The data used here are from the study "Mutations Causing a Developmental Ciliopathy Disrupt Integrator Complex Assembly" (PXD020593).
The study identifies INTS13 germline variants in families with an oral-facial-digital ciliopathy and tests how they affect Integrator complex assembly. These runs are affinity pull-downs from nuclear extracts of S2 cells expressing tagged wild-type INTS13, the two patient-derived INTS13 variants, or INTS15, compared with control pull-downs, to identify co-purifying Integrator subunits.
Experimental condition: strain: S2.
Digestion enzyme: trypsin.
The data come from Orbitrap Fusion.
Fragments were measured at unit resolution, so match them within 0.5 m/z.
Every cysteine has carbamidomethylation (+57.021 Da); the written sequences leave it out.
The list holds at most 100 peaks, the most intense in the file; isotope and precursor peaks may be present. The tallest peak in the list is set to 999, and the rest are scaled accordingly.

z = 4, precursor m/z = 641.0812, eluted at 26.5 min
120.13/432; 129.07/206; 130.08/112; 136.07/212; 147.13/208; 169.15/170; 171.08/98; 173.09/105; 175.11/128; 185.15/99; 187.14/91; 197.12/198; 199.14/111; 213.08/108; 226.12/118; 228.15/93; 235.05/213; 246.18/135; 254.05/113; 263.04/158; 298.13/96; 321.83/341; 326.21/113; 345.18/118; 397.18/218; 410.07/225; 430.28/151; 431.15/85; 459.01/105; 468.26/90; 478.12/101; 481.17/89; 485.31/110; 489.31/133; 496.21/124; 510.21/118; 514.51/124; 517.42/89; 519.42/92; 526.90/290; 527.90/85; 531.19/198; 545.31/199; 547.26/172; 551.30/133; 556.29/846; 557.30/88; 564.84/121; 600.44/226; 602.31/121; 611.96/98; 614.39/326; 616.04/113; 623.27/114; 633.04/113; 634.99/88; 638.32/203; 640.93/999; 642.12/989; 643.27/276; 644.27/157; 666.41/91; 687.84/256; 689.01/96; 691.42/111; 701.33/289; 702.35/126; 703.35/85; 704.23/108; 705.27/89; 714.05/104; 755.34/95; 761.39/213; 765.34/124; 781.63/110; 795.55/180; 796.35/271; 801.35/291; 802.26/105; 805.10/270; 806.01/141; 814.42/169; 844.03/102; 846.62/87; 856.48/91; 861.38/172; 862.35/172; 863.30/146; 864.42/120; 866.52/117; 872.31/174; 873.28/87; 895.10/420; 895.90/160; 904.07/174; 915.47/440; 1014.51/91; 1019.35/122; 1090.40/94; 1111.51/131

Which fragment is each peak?
120.13: imm F | 147.13: y1+ | 228.15: b2+ or y2-H2O+ | 246.18: y2+ | 321.83: y6++ | 430.28: y4+ | 489.31: b9++ | 545.31: y5+ | 614.39: b11++ | 687.84: b12++ | 755.34: y7+ | 761.39: b13++ | 805.10: b14++ | 856.48: y8+ | 904.07: b16++ | 1090.40: b10+

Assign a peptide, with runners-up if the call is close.
VQDHAHSAMLHFFSPTLPDLAVK 99%

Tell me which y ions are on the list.
y1, y2, y4, y5, y6, y7 and y8.

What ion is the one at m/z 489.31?
m/z 489.31 is labelled b9++, which refers to the first 9 residues (VQDHAHSAM), charge 2+.

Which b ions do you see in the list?
b9, b10, b11, b12, b13, b14 and b16.

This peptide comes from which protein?
Mediator of RNA polymerase II transcription subunit 27 (MED27, Q9VNG0, Drosophila melanogaster), residues 223 to 245.